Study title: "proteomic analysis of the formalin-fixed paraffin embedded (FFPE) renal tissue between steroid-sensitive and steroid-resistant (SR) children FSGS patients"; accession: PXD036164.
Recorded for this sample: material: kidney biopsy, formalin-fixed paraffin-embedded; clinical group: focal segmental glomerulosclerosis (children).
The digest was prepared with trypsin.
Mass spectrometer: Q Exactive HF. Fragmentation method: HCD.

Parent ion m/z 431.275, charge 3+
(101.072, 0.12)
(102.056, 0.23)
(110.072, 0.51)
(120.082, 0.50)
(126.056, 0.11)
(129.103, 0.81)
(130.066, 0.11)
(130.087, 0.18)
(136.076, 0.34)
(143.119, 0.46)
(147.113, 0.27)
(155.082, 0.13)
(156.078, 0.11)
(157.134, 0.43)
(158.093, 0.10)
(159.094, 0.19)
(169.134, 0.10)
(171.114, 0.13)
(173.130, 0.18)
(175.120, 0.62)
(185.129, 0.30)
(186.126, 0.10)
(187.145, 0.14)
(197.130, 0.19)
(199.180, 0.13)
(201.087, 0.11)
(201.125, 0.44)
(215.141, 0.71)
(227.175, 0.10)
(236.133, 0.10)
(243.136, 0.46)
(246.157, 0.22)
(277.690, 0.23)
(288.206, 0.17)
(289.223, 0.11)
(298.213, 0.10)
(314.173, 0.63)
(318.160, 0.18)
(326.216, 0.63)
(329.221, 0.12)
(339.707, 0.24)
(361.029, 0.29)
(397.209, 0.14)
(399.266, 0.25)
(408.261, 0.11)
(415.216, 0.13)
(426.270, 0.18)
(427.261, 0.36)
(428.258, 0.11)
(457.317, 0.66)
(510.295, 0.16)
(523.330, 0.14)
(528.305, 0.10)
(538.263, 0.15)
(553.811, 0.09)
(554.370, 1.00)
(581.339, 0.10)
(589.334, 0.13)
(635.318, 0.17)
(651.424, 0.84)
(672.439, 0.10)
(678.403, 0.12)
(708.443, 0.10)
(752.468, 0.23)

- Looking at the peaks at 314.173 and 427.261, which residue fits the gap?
  The interval measures 113.088 and matches leucine or isoleucine (L/I), residue mass 113.084.

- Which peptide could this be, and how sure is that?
  LEAIITPPPAK(me)K (fairly high)

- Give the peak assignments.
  {"y1": 147.113, "y2": 289.223, "y4": 457.317, "y5": 554.370, "y5(2+)": 277.690, "y6": 651.424, "y6(2+)": 326.216, "y7": 752.468, "b2": 243.136, "b3": 314.173, "b4": 427.261, "y1-H2O": 129.103, "y1-NH3": 130.087, "a2": 215.141, "a4": 399.266, "internal AII": 298.213, "internal PPAK(me)": 408.261, "immonium E": 102.056}

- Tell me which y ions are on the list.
  y1, y2, y4, y5, y6 and y7.

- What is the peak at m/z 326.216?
  m/z 326.216 is identified as y6(2+), representing the last 6 residues (PPPAKK), charge 2+.